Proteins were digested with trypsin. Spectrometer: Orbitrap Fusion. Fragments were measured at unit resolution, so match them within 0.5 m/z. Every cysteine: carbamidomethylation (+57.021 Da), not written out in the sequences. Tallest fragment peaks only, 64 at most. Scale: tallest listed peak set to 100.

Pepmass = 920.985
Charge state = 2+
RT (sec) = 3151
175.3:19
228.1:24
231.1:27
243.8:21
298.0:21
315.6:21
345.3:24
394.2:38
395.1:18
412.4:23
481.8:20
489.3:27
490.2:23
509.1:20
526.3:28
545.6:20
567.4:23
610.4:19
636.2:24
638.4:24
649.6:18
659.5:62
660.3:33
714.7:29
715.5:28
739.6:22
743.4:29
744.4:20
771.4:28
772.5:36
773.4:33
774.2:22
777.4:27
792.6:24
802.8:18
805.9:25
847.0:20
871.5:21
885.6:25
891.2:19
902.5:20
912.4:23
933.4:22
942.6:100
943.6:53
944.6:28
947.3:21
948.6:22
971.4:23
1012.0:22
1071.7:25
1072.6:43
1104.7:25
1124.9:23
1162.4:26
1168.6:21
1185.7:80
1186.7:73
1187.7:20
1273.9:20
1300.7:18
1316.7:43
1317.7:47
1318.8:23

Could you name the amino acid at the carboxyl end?
Arginine, R.

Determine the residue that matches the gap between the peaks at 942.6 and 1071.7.
A residue mass of 129.0, that of glutamate (E), matches the observed gap of 129.1.

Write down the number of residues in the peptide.
Number of residues: 16.

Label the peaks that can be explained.
175.3 (y1); 231.1 (b2-H2O); 394.2 (b3-H2O); 489.3 (y4); 638.4 (b5-H2O); 659.5 (y6); 660.3 (y6 M+1); 772.5 (y7); 871.5 (a7); 885.6 (y8); 942.6 (y9); 943.6 (y9 M+1); 1071.7 (y10); 1168.6 (y11-NH3); 1185.7 (y11); 1186.7 (y11 M+1); 1316.7 (y12)

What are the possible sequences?
1. FTYLMNEGILGLSNLR (99%)